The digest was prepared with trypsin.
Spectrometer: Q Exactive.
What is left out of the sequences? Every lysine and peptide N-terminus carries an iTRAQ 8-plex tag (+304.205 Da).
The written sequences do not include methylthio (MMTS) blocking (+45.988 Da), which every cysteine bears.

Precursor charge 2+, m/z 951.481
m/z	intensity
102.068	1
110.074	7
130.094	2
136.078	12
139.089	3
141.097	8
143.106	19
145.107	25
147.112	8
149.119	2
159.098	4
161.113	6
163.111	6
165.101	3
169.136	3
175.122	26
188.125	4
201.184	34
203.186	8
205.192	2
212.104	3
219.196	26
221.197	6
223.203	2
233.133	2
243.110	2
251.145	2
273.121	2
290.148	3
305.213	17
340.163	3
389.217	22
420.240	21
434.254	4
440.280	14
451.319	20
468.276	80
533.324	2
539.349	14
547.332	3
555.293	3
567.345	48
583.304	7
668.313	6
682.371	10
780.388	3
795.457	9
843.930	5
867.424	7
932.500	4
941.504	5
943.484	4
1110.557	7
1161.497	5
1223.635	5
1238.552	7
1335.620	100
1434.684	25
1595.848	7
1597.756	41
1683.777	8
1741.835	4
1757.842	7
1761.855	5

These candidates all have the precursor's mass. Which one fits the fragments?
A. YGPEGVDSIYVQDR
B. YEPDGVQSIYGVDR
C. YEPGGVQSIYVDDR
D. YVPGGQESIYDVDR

D. Matched b and y ions per candidate: 4 for A, 5 for B, 6 for C and 11 for D.

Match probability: 99%
Interpreted peaks: 1335.620 y12, 468.276 b1, 567.345 b2, 175.122 y1, 1434.684 y13, 389.217 y3, 305.213 tag ion, 440.280 a1, 539.349 a2, 136.078 immonium Y, 1238.552 y11, 867.424 y7, 668.313 y12++, 780.388 y6, 212.104 PGG internal, 290.148 y2, 340.163 PGGQ internal, 273.121 y2-NH3, 243.110 GGQ internal